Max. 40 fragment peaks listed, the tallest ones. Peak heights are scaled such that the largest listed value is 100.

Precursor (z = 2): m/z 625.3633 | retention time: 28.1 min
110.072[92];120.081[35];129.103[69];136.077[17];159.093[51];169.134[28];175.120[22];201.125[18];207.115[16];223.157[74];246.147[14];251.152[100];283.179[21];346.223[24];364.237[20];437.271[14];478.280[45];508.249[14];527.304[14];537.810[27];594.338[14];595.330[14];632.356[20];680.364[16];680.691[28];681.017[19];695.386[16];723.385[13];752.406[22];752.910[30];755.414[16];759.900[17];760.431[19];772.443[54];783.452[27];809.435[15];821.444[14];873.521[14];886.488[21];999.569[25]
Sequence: HLLNPGKIMNL
Reliability: 0.99
Also possible: none
PTMs: none
Molecular formula: C56H96N16O14S
Error: +8.6 ppm
Bonds covered: 6 of 10
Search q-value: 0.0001
Protein match: CO dehydrogenase flavoprotein-like, FAD-binding, subdomain 2 (DEACI_0105, A0A8S0WDR4)
Organism: Acididesulfobacillus acetoxydans
Order not shown by the fragments: H1-L2, P5-G6, K7-I8, N10-L11
Ion assignments:
110.072[92] immonium H;120.081[35] unassigned;129.103[69] unassigned;136.077[17] unassigned;159.093[51] unassigned;169.134[28] unassigned;175.120[22] unassigned;201.125[18] unassigned;207.115[16] unassigned;223.157[74] a2+;246.147[14] y2+;251.152[100] b2+;283.179[21] internal PGK;346.223[24] b3-H2O+;364.237[20] b3+;437.271[14] b8++;478.280[45] b4+;508.249[14] unassigned;527.304[14] internal PGKIM;537.810[27] unassigned;594.338[14] unassigned;595.330[14] unassigned;632.356[20] b6+;680.364[16] unassigned;680.691[28] unassigned;681.017[19] unassigned;695.386[16] unassigned;723.385[13] unassigned;752.406[22] unassigned;752.910[30] unassigned;755.414[16] y7-NH3+;759.900[17] unassigned;760.431[19] unassigned;772.443[54] y7+;783.452[27] unassigned;809.435[15] unassigned;821.444[14] unassigned;873.521[14] unassigned;886.488[21] y8+;999.569[25] y9+

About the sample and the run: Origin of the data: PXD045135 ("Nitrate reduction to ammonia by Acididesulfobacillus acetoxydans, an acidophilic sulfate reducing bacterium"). Derived from Acididesulfobacillus acetoxydans. Recorded for this sample: strain: DSM 29876; material: cells; medium: anoxic basal medium with glycerol and yeast extract; time: mid-exponential phase; treatment: sulfate as electron acceptor (20 mM sulfate). Digestion enzyme: trypsin. How were the spectra acquired? On Orbitrap Exploris 480, using HCD.